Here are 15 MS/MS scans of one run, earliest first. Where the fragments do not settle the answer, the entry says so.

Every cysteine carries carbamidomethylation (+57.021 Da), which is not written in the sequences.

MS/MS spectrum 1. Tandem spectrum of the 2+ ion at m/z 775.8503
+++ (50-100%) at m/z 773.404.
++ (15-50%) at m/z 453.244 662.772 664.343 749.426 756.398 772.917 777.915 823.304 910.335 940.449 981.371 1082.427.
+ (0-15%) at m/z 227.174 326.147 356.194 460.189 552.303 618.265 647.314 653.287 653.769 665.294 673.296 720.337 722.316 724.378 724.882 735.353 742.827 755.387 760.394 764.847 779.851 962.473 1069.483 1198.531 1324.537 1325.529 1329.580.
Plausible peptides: {"LLGGQTASCPSDGCK": 0.90}
Chemical formula: C61H103N19O24S2
Calculated mass: 1549.6865 Da
Precursor mass error: -0.3 ppm
Residues the ladder does not order: G3-Q5, C9-K15
Labelled peaks: 227.174 (b2); 356.194 (LGGQ internal); 552.303 (b6-H2O); 653.769 (y13-H2O(2+)); 662.772 (y13(2+)); 823.304 (y7); 910.335 (y8); 981.371 (y9); 1082.427 (y10); 1324.537 (y13); 1325.529 (y13 M+1)

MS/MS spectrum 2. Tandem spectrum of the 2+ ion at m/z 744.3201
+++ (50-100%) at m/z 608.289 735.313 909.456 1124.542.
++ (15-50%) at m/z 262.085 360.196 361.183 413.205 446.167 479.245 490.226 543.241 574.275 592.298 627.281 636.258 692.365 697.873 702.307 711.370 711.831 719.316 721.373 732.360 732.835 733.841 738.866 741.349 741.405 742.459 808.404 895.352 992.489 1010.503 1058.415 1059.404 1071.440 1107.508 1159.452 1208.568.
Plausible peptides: {"QSLTYEEM(+15.99)EGER": 0.90}
Chemical formula: C60H94N16O26S
Calculated mass: 1486.6246 Da
Precursor mass error: +0.7 ppm
Residues the ladder does not order: Q1-L3, E6-M8, G10-R12
Labelled peaks: 361.183 (y3); 413.205 (b4-NH3); 490.226 (y4); 702.307 (y6-CH4SO); 735.313 (parent-H2O(2+)); 895.352 (y7); 1058.415 (y8); 1159.452 (y9)

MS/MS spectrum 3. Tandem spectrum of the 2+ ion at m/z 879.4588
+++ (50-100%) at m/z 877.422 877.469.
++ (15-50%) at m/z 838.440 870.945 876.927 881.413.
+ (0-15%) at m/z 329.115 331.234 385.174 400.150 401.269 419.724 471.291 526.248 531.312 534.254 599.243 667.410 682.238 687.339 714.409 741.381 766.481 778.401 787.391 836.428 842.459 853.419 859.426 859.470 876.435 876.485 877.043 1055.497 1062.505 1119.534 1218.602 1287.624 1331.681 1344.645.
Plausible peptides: {"RKEEEMIELEGPLGK": 0.60, "anything else": 0.40}
Labelled peaks: 471.291 (y5); 842.459 (y8); 870.945 (parent-NH3(2+)); 1287.624 (b10); 1344.645 (b11)

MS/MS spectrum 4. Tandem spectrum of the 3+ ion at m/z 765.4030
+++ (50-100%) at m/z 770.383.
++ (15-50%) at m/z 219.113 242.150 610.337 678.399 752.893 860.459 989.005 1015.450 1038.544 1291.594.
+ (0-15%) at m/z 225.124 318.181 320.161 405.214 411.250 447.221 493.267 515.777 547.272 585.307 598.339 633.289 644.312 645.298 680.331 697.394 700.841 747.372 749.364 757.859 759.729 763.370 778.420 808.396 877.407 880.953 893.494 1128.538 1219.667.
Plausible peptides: {"AFVEQYYHILHQSPGLVHR": 0.90}
Chemical formula: C107H156N30O27
Calculated mass: 2293.1756 Da
Precursor mass error: +5.0 ppm
Residues the ladder does not order: A1-F2, H8-L10, Q12-S13, P14-L16, V17-R19
Labelled peaks: 219.113 (b2); 318.181 (b3); 411.250 (y3); 447.221 (b4); 515.777 (y9(2+)); 678.399 (y6); 697.394 (y12(2+)); 759.729 (parent-NH3(3+)); 860.459 (y14(2+)); 877.407 (b15-NH3(2+)); 893.494 (y8); 989.005 (y16(2+)); 1038.544 (y17(2+))

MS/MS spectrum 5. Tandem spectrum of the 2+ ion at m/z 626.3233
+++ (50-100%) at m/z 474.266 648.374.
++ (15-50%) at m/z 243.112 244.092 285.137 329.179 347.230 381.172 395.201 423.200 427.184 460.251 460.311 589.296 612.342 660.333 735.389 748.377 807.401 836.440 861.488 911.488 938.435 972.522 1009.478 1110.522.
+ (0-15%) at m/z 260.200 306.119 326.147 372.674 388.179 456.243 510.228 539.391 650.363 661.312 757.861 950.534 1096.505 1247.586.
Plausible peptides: {"FDQNVGMLSLK": 0.99}
Chemical formula: C55H90N14O17S
Calculated mass: 1250.6329 Da
Precursor mass error: -0.7 ppm
Residues the ladder does not order: F1-Q3, N4-V5, G6-M7, L10-K11
Labelled peaks: 260.200 (y2); 347.230 (y3); 460.311 (y4); 648.374 (y6); 861.488 (y8); 972.522 (y9-NH3)

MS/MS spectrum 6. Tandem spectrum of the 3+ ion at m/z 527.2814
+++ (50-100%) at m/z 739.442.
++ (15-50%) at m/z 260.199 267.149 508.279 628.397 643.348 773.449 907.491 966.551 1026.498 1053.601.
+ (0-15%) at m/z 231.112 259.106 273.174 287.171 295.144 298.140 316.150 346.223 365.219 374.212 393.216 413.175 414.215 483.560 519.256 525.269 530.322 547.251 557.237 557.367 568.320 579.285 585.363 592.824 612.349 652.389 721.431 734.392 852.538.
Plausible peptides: {"FFTMSNLPRPELK": 0.99}
Chemical formula: C73H114N18O19S
Calculated mass: 1578.8228 Da
Precursor mass error: -0.3 ppm
Residues the ladder does not order: S5-L7, P8-E11, L12-K13
Labelled peaks: 260.199 (y2); 267.149 (a2); 295.144 (b2); 592.824 (y10(2+)); 643.348 (y11(2+)); 721.431 (y6-H2O); 739.442 (y6); 1053.601 (y9)

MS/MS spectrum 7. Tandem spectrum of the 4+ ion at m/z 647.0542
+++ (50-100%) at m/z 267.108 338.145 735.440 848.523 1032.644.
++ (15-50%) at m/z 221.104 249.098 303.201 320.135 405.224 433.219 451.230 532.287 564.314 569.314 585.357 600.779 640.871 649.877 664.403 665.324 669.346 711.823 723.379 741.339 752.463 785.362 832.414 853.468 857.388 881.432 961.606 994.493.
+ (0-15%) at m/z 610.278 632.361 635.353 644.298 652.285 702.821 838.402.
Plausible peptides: {"LGSVEDASIGSFGFEEQYHTFHK": 0.90}
Chemical formula: C117H165N29O38
Calculated mass: 2584.1870 Da
Precursor mass error: +0.3 ppm
Residues the ladder does not order: L1-I9, G10-S11, G13-Q17, T20-K23
Labelled peaks: 532.287 (y4); 600.779 (y9-H2O(2+)); 669.346 (y5); 702.821 (y11-H2O(2+)); 711.823 (y11(2+)); 741.339 (b8-H2O); 785.362 (y12(2+)); 832.414 (y6); 857.388 (y14(2+))

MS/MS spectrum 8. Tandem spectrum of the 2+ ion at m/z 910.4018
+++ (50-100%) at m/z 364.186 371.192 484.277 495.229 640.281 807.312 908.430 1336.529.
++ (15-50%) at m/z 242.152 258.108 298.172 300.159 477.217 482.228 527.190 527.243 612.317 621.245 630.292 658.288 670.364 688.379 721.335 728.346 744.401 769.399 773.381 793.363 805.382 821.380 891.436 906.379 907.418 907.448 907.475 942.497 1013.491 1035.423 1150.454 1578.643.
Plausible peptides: {"LQEIWDEVGESDDER": 0.99}
Chemical formula: C76H114N20O32
Calculated mass: 1818.7908 Da
Precursor mass error: -1.0 ppm
Residues the ladder does not order: L1-Q2, G9-E10, S11-R15
Labelled peaks: 242.152 (b2); 258.108 (QE internal); 371.192 (b3); 484.277 (b4); 621.245 (y5); 670.364 (b5); 807.312 (y7); 906.379 (y8); 1013.491 (b8); 1035.423 (y9); 1150.454 (y10); 1336.529 (y11); 1578.643 (y13)

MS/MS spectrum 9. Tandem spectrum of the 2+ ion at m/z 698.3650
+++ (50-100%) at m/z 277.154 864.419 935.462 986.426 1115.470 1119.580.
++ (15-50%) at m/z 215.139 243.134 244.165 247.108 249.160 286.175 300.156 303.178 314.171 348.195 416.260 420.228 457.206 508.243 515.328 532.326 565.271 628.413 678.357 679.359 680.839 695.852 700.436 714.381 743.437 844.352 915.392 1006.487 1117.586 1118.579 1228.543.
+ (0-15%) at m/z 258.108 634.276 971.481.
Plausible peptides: {"IYLAAGELFGGER": 0.99}
Chemical formula: C64H98N16O19
Calculated mass: 1394.7194 Da
Precursor mass error: -2.8 ppm
Residues the ladder does not order: I1-Y2, G6-E7, F9-R13
Labelled peaks: 249.160 (a2); 258.108 (AGE internal); 277.154 (b2); 300.156 (GEL internal); 565.271 (y5); 678.357 (y6); 864.419 (y8); 935.462 (y9); 1006.487 (y10); 1119.580 (y11)

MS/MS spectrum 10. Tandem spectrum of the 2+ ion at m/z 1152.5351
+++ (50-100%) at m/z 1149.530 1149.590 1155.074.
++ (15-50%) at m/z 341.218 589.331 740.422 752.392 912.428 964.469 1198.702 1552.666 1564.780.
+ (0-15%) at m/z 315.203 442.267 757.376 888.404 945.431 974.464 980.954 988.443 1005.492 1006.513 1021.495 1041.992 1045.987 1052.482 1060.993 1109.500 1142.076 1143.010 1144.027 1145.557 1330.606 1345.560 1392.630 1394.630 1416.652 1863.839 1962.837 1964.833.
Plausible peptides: {"SIQIFYCPECTCYLQPPK": 0.90}
Chemical formula: C103H154N24O30S3
Calculated mass: 2303.0425 Da
Precursor mass error: +5.7 ppm
Residues the ladder does not order: S1-I2, P8-C10, T11-Q15, P16-K18
Labelled peaks: 341.218 (y3); 442.267 (b4); 589.331 (b5); 752.392 (b6); 912.428 (b7); 988.443 (y15(2+)); 1006.513 (y8); 1052.482 (y16(2+)); 1144.027 (parent-NH3(2+)); 1392.630 (y11); 1552.666 (y12)

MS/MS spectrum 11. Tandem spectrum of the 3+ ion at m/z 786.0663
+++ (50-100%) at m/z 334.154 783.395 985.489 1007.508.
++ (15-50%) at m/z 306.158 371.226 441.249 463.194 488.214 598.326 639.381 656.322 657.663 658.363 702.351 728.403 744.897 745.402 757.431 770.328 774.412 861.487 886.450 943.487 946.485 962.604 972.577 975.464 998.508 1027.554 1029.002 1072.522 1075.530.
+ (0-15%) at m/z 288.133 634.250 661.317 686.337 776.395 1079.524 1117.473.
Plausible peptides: {"VLSSPQM(+15.99)DQDVIDALSFHLPK": 0.90}
Chemical formula: C104H166N26O34S
Calculated mass: 2355.1780 Da
Precursor mass error: -0.4 ppm
Residues the ladder does not order: V1-L2, P5-D10, V11-I12, D13-L15, S16-K21
Labelled peaks: 686.337 (y18(3+)); 728.403 (y6); 985.489 (y17(2+)); 1027.554 (y9); 1029.002 (y18(2+)); 1072.522 (y19(2+)); 1117.473 (b10)

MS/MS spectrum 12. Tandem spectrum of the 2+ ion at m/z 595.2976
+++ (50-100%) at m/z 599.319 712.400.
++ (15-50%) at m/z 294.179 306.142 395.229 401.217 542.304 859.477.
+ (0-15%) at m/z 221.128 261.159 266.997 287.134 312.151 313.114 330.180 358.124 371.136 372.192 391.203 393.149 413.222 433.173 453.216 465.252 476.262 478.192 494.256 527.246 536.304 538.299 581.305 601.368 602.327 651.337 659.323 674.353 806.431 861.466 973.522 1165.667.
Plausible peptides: {"DTNFIGFTFK": 0.99}
Chemical formula: C57H80N12O16
Calculated mass: 1188.5815 Da
Precursor mass error: -0.7 ppm
Residues the ladder does not order: D1-T2, F9-K10
Labelled peaks: 261.159 (FI internal); 294.179 (y2); 306.142 (GFT internal); 313.114 (b3-H2O); 395.229 (y3); 453.216 (GFTF internal); 465.252 (FIGF internal); 478.192 (b4); 542.304 (y4); 581.305 (y5-H2O); 599.319 (y5); 712.400 (y6); 859.477 (y7); 973.522 (y8)

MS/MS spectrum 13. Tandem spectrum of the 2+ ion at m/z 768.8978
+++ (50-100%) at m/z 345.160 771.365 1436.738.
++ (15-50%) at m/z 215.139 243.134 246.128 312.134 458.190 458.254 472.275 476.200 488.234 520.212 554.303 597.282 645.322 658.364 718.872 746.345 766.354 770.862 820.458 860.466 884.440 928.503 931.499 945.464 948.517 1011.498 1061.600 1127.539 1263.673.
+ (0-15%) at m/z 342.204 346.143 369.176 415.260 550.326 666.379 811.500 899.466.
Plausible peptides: {"CIAMLQAFQEVVK": 0.90}
Chemical formula: C68H113N17O19S2
Calculated mass: 1535.7840 Da
Precursor mass error: -1.9 ppm
Residues the ladder does not order: C1-I2, A7-K13
Labelled peaks: 246.128 (a2); 345.160 (b3); 458.190 (b4-H2O); 476.200 (b4); 820.458 (y7); 931.499 (y8-NH3); 948.517 (y8); 1061.600 (y9); 1263.673 (y11)

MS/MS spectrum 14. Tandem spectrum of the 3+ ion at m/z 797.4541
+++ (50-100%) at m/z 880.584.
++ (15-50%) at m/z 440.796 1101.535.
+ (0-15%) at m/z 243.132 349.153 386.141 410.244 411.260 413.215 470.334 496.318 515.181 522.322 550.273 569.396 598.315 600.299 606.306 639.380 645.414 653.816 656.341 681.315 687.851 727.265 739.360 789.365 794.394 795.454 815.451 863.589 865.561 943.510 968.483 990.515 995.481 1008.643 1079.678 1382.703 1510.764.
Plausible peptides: {"LEVEFFHAQPLAQPTIVPLLK": 0.90}
Chemical formula: C115H180N26O29
Calculated mass: 2389.3410 Da
Precursor mass error: -0.2 ppm
Organism: Arabidopsis thaliana
Residues the ladder does not order: L1-E2, V3-Q9, P10-L11, P14-I16, P18-K21
Labelled peaks: 243.132 (b2); 411.260 (PTIV internal); 440.796 (y8(2+)); 470.334 (y4); 496.318 (y9-NH3(2+)); 569.396 (y5); 600.299 (b5-H2O); 645.414 (y12(2+)); 656.341 (b11(2+)); 880.584 (y8); 1008.643 (y9); 1079.678 (y10); 1101.535 (b9); 1382.703 (b12); 1510.764 (b13)

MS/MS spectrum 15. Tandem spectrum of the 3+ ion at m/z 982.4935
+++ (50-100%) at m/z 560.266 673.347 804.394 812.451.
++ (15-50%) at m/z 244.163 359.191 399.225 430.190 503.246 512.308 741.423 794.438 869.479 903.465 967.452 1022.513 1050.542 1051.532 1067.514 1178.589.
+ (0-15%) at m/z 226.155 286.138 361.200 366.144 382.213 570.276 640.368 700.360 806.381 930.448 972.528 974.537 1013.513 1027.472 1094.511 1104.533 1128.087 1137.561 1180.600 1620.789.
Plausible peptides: {"GIDLIQTAGPDLMVDDIQFVMLGSGDPK": 0.99}
Chemical formula: C129H209N31O43S2
Calculated mass: 2944.4562 Da
Precursor mass error: +0.8 ppm
Residues the ladder does not order: G1-D3, P10-M13, V14-I17, S24-G25, P27-K28
Labelled peaks: 226.155 (y2-H2O); 244.163 (y2); 286.138 (b3); 359.191 (y3); 399.225 (b4); 503.246 (y5); 512.308 (b5); 560.266 (y6); 640.368 (b6); 673.347 (y7); 741.423 (b7); 794.438 (b8-H2O); 804.394 (y8); 812.451 (b8); 869.479 (b9); 903.465 (y9); 1050.542 (y10); 1067.514 (y20(2+)); 1094.511 (y21-NH3(2+)); 1178.589 (y11); 1620.789 (y15)

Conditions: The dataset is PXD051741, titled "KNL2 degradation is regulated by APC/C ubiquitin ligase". Species of origin: Arabidopsis thaliana. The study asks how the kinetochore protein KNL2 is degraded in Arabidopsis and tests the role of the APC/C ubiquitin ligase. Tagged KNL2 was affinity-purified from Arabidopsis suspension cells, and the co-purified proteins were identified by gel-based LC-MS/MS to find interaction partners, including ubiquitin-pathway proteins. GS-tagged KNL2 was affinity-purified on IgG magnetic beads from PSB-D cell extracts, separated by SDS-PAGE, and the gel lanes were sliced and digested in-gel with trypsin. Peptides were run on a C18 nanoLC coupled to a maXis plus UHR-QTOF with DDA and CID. Sample details: extract: IgG bead affinity purification, in-gel tryptic digest. For digestion, trypsin was used. The spectra were recorded on maXis.